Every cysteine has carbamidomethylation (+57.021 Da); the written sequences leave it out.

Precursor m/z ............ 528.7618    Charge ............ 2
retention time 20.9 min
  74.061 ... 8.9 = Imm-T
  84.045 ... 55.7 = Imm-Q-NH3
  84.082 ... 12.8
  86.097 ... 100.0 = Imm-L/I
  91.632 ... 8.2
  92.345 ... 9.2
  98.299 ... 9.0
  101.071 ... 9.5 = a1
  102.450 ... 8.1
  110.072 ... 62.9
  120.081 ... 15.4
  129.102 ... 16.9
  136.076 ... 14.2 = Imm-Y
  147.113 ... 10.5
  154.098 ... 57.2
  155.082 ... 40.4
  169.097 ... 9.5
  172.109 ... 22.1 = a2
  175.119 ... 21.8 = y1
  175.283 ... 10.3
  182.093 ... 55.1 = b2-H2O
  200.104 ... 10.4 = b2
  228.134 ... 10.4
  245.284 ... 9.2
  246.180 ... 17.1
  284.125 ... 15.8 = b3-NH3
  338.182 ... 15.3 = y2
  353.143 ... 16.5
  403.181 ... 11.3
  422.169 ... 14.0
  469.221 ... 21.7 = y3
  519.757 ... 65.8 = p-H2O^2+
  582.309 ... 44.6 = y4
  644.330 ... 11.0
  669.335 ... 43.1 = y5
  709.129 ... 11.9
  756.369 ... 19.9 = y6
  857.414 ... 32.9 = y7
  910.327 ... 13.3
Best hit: QATSSLMYR
Posterior probability: 0.99
Explained intensity: 59% | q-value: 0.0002 | Source protein: Polyribonucleotide nucleotidyltransferase (pnp, Q9ZK11)

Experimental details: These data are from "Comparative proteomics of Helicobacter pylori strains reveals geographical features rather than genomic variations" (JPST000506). The digesting enzyme was trypsin.